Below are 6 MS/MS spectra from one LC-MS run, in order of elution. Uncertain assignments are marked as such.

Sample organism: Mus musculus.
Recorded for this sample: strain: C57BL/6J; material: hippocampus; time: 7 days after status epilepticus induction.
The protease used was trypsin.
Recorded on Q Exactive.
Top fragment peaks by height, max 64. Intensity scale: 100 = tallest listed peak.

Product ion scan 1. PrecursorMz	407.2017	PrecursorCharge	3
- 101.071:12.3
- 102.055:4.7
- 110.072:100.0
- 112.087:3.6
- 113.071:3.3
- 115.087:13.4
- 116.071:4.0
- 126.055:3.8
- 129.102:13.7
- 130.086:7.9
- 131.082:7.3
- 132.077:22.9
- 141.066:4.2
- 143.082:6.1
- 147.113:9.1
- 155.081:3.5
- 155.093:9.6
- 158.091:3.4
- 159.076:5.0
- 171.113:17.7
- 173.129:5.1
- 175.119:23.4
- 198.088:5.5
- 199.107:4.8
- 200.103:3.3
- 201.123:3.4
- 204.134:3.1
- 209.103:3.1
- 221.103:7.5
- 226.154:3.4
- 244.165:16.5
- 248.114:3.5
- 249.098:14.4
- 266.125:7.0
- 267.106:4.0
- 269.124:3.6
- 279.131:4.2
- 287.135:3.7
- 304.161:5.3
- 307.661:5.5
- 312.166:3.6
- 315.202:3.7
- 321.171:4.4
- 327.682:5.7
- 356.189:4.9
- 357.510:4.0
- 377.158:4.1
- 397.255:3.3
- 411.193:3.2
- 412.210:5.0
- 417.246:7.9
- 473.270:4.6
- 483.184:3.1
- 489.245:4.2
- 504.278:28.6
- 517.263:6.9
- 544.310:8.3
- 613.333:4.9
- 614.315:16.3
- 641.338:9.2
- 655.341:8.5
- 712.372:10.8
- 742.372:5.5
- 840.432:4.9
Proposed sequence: (+57.02)-GQHQAHSLER
Estimated probability: 65%
Fragment annotation:
ion	m/z
y1	175.12
y2	304.16
y3	417.25
y4	504.28
y5	641.34
y5^2	321.17
y6	712.37
y7	840.43
y8^2	489.25
y1-17	158.09
y2-17	287.14
y5-18^2	312.17
y7-17^2	412.21
imm Q	101.07
imm E	102.06
imm H	110.07
imm R-17	112.09

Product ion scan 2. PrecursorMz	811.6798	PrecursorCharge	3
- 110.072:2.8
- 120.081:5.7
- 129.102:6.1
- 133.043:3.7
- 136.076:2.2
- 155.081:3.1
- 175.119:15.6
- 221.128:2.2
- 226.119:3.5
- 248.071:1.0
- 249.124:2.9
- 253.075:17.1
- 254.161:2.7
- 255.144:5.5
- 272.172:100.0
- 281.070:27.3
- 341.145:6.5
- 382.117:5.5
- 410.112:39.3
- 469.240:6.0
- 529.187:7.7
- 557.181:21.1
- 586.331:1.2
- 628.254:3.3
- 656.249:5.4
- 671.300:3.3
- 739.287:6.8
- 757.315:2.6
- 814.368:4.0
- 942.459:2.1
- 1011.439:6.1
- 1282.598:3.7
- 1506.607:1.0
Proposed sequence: C(+39.99)HEFVTFSC(+57.02)PGADKGPASDDPR
Estimated probability: 40%
Fragment annotation:
ion	m/z
y1	175.12
y2	272.17
y8	814.37
y9	942.46
y13	1282.60
b2	281.07
b3	410.11
b4	557.18
b5	656.25
y2-18	254.16
y2-17	255.14
b6-18	739.29
a2	253.08
a3	382.12
a4	529.19
a5	628.25
int. PG	155.08
int. TF-28	221.13
int. PGA	226.12
int. SC(+57.02)	248.07
int. TF	249.12
int. PGAD	341.15
int. PGADK	469.24
imm H	110.07
imm F	120.08
imm C(cam)	133.04

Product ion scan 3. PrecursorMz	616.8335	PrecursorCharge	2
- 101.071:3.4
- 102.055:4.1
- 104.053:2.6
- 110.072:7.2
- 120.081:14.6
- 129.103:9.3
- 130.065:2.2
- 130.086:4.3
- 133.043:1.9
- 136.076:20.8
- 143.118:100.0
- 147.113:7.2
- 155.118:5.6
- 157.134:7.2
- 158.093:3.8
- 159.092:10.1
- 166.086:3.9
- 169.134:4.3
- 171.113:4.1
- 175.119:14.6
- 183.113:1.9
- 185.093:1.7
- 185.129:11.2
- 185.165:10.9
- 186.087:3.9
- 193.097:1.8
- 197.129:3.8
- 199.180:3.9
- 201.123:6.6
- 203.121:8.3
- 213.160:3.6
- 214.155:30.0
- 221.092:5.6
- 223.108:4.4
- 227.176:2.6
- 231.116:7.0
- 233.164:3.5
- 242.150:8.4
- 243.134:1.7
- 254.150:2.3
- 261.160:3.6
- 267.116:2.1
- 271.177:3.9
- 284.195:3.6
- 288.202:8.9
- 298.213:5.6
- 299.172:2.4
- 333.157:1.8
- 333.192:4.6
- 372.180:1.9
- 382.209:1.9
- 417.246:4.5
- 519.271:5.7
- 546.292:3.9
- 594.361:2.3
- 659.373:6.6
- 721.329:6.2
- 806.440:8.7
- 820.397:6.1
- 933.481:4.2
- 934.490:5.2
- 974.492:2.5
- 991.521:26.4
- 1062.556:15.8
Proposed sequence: (+57.02)-LAGQFLEELR
Estimated probability: 85%
Chemical formula: C55H89N15O17
Calculated monoisotopic mass: 1231.6561 Da
Precursor mass error: -3.0 ppm
Explained intensity: 58%
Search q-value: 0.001
Source protein: Myelin-oligodendrocyte glycoprotein (Mog, Q61885)
Protein positions: 234-243
Residues the ladder does not order: none
Fragment annotation:
ion	m/z
y1	175.12
y2	288.20
y3	417.25
y4	546.29
y5	659.37
y6	806.44
y7	934.49
y8	991.52
y9	1062.56
b1	171.11
b2	242.15
b3	299.17
y1-17	158.09
y8-17	974.49
a1	143.12
a2	214.16
a3	271.18
int. GQ	186.09
int. FL-28	233.16
int. LE	243.13
int. FL	261.16
int. GQF	333.16
imm Q	101.07
imm E	102.06
imm F	120.08

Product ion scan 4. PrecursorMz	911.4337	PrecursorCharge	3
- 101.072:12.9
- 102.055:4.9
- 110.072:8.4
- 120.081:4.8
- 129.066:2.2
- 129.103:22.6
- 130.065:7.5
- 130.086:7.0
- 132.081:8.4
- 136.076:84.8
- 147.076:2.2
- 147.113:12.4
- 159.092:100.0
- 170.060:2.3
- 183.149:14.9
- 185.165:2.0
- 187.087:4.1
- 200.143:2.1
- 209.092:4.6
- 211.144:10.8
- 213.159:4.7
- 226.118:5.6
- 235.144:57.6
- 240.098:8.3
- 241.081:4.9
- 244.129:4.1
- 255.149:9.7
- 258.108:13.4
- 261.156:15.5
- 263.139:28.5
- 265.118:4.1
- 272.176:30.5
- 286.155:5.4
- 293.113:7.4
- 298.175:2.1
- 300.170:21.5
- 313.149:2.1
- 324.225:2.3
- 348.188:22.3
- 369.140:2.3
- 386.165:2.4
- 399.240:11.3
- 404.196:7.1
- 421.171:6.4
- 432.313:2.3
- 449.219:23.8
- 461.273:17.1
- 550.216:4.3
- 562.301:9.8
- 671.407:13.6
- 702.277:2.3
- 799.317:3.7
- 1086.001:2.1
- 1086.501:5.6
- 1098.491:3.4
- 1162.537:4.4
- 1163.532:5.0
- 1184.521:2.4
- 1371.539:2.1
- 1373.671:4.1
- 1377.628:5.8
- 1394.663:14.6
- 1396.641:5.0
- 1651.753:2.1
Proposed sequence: YVWLVYEQEQPLSC(+57.02)DEPILSNK plus a sodium ion in place of a proton (+21.982 Da), site not determined
Estimated probability: 90%
Source protein: Phosphatidylethanolamine-binding protein 1 (Pebp1, P70296)
Protein positions: 120-141
Fragment annotation:
ion	m/z
y1	147.11
y2	261.16
y3	348.19
y4	461.27
y6	671.41
y10	1184.52
y12	1394.66
y14	1651.75
y18^2	1086.00
b2	263.14
b3	449.22
b4	562.30
y1-18	129.10
y1-17	130.09
y2-17	244.13
y12-17	1377.63
a2	235.14
int. PL-28	183.15
int. LV-28	185.17
int. PL	211.14
int. LV	213.16
int. QP	226.12
int. EQ-18	240.10
int. EQ	258.11
int. YE-28	265.12
int. WL-28	272.18
int. VW	286.16
int. YE	293.11
int. PLS	298.18
int. WL	300.17
int. PIL	324.23
int. QEQ	386.17
int. VWL	399.24
int. YEQ	421.17
int. YEQE	550.22
imm Q	101.07
imm E	102.06
imm Y	136.08
imm W	159.09

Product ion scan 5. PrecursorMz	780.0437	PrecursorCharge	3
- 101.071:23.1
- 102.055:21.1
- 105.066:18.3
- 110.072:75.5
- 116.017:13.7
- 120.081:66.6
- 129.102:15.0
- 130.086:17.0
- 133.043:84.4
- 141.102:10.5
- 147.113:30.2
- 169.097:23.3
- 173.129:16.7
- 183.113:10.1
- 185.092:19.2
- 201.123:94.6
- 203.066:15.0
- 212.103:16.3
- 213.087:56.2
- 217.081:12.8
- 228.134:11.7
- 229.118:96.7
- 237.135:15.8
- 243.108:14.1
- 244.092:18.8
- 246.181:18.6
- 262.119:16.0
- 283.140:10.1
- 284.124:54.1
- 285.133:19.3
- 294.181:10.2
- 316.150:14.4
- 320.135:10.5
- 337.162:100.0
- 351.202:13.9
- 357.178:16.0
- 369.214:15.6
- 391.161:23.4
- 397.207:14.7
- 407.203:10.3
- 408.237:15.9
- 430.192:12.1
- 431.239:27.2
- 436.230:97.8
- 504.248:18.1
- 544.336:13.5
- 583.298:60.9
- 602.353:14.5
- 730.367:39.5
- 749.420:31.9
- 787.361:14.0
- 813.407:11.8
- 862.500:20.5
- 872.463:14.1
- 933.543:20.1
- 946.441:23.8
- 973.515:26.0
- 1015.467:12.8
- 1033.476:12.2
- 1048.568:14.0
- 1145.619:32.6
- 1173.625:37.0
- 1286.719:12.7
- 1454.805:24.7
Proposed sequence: (+57.02)-AAHVFFTDSC(+57.02)PDALFNELVK
Estimated probability: 70%
Next best: AAH(+57.02)VFFTDSC(+57.02)PDALFNELVK, 5%
Fragment annotation, assuming the first:
ion	m/z
y1	147.11
y2	246.18
y5	602.35
y6	749.42
y7	862.50
y8	933.54
y9	1048.57
y10	1145.62
b3	337.16
b4	436.23
b5	583.30
b6	730.37
b8	946.44
b9	1033.48
y1-18	129.10
y1-17	130.09
b7-18	813.41
b7-18^2	407.20
b9-18	1015.47
a1	101.07
a4	408.24
int. PD-28	185.09
int. DS	203.07
int. PD	213.09
int. TD	217.08
int. HV	237.14
int. NE	244.09
int. FN	262.12
int. PDA	284.12
int. NEL	357.18
int. FNE	391.16
int. PDAL	397.21
int. LFNE	504.25
imm E	102.06
imm H	110.07
imm F	120.08
imm C(cam)	133.04

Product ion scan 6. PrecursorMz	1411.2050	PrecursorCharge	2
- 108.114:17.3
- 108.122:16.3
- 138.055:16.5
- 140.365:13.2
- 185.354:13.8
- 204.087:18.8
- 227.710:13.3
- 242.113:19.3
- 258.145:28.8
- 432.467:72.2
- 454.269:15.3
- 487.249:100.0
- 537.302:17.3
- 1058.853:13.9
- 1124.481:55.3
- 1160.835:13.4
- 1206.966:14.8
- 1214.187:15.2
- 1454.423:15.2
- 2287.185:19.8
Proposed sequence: SGIIDPGSIVTVSVMLQPFDYDPNEK
Estimated probability: 60%
Fragment annotation:
ion	m/z
y4	487.25
y9	1124.48
b3	258.15
int. PGS	242.11
int. PGSIV	454.27